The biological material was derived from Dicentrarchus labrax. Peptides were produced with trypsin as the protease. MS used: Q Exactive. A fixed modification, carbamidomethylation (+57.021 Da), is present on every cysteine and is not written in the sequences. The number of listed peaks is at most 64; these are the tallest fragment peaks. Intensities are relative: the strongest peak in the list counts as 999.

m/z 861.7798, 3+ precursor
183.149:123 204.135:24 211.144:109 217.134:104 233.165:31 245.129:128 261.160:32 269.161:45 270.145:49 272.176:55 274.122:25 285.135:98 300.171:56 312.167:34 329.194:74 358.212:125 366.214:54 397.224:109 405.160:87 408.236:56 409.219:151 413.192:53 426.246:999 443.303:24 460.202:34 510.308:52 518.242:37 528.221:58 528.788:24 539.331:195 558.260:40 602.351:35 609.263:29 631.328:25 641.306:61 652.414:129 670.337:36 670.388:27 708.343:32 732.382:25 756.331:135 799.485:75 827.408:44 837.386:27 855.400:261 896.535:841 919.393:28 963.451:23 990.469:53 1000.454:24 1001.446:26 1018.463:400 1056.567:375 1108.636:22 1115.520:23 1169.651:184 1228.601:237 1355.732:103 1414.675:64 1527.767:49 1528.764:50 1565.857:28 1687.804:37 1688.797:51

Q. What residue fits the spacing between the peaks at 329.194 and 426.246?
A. Spacing 97.052 -> proline (P), residue mass 97.053.

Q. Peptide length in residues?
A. Residue count: 21.

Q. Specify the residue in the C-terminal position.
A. Arginine, symbol R.

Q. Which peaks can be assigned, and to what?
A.
329.194  y3
426.246  y4
539.331  y5
652.414  y6
799.485  y7
896.535  y8
1056.567  y9
528.788  y9++
1169.651  y10
1355.732  y11
1565.857  y13
285.135  b2
413.192  b3
528.221  b4
641.306  b5
756.331  b6
855.400  b7
1018.463  b8
1115.520  b9
558.260  b9++
1228.601  b10
1414.675  b11
1527.767  b12
1687.804  b13
312.167  y3-NH3
408.236  y4-H2O
409.219  y4-NH3
837.386  b7-H2O
1000.454  b8-H2O
1001.446  b8-NH3
827.408  a7
990.469  a8
183.149  internal-PL-CO
211.144  internal-PL
217.134  internal-PF-CO
233.165  internal-FL-CO
245.129  internal-PF
261.160  internal-FL
272.176  internal-LW-CO
274.122  internal-LC
300.171  internal-LW
358.212  internal-PFL
397.224  internal-PLW
405.160  internal-CPF
460.202  internal-WLC
510.308  internal-PLWL
518.242  internal-LCPF
670.337  internal-PLWLC
1528.764  b12 iso1
1688.797  b13 iso1

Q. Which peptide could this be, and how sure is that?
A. {"FHQDIDVYPLWLCPFLLPPGR": "firm, 99%"}

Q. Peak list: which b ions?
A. b2, b3, b4, b5, b6, b7, b8, b9, b10, b11, b12 and b13.

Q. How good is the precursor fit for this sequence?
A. Compared with the calculated m/z (861.7788), the error amounts to +1.2 ppm.